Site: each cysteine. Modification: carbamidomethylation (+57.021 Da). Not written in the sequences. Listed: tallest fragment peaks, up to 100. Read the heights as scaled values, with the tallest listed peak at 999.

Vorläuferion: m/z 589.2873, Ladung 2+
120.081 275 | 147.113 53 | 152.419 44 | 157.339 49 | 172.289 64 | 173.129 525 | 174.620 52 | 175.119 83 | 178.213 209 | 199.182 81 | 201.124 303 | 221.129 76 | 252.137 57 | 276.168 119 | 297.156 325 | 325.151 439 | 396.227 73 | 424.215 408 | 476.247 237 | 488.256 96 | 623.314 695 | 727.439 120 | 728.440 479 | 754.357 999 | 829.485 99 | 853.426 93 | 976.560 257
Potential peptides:
1. [-17.0265]-QNVVMFAETR - 99%
Error: +0.3 ppm
Share of listed intensity explained: 59%
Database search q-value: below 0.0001
Protein match: long-chain-fatty-acid--CoA ligase (LOC113493061, A0A7E5VEC6)
Location: 166-175
Protein's organism: Trichoplusia ni
Stretches of unproven order: Q1-V3, A7-E8
Fragment assignments:
| m/z | ion |
|---|---|
| 120.081 | Imm-F |
| 175.119 | y1+ |
| 276.168 | y2+ |
| 297.156 | a3+ |
| 325.151 | b3+ |
| 396.227 | a4+ |
| 424.215 | b4+ |
| 476.247 | y4+ |
| 623.314 | y5+ |
| 754.357 | y6+ |
| 853.426 | y7+ |

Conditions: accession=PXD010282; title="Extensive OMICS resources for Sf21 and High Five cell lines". Organisms in this study: Spodoptera frugiperda and Trichoplusia ni. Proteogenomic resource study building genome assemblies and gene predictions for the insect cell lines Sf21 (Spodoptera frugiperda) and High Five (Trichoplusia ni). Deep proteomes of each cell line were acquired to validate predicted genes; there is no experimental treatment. Conditions of this sample: strain: High Five; material: cells; extract: tryptic peptides, high pH reversed-phase prefractionated; method: MaxQuant Andromeda peak list, HCD FTMS. Digestion of the proteins employed trypsin. The software merged each recognised isotope cluster into one peak at charge 1.